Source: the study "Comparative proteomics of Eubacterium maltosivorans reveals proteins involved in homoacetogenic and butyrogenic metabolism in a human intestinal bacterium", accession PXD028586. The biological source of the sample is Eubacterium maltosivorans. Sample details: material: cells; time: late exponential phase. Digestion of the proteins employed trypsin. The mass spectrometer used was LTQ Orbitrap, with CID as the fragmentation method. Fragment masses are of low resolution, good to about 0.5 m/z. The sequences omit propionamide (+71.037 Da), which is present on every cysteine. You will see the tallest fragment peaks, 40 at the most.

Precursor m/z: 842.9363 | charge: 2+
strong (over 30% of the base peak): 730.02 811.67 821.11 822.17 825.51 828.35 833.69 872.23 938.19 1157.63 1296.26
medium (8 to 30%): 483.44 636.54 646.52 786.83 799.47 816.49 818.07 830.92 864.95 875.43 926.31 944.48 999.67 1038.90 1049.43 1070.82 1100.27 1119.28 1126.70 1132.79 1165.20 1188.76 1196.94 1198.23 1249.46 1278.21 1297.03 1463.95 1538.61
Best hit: ILDADGPEDISGILEK (confidence 99%)
PTMs: none; Monoisotopic mass: 1683.8567 Da; Error: +0.8 ppm; Explained intensity: 23%; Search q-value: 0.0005; From protein: Thymidine kinase (CPZ25_018235, A0A4P9CBW5); Residues: 90-105; Residues the ladder does not order: D3-D5, P7-D9, S11-E15
Labelled peaks: 646.52 = y6 | 1100.27 = y10 | 1157.63 = y11 | 730.02 = y14^2 | 926.31 = b9 | 1538.61 = b15 | 833.69 = parent-H2O^2